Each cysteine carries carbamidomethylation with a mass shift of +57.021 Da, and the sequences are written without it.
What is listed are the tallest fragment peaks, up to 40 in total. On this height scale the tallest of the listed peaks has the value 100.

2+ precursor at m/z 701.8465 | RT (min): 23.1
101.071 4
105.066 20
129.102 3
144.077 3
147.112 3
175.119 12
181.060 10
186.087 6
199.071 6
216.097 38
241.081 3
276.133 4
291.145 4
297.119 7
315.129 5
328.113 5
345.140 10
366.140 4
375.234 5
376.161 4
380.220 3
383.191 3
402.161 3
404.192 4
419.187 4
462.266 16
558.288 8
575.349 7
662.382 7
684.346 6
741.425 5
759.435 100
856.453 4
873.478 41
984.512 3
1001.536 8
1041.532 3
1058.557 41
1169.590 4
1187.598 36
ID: SQEGQNPSLSSIR, 0.99
PTMs: none; Theoretical neutral mass: 1401.6848 Da; Error: -4.5 ppm; Intensity explained: 82%; Backbone bonds with an ion: 10 of 12; Source protein: Carbamoyl-phosphate synthase [ammonia], mitochondrial (CPS1, P31327); Observed mass: 1401.678 Da
Peak assignments:
759.44: y7
873.48: y8
1058.56: y10
216.10: b2
1187.60: y11
462.27: y4
175.12: y1
345.14: b3
1001.54: y9
662.38: y6
297.12: QEG-H2O internal
575.35: y5
186.09: GQ internal
199.07: b2-NH3
375.23: y3
315.13: QEG internal
741.43: y7-H2O
328.11: b3-NH3
101.07: imm Q
1169.59: y11-H2O
856.45: y8-NH3
380.22: y7++
402.16: b4
1041.53: y10-NH3
984.51: y9-NH3

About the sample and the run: The origin of the sample is Homo sapiens. Conditions of this sample: clinical group: histologically normal; time: adult; material: liver; extract: basic reversed-phase peptide fractionation; method: basic reversed-phase fractionation, LTQ Orbitrap Velos; fraction: 13. Precursor fragmentation: HCD.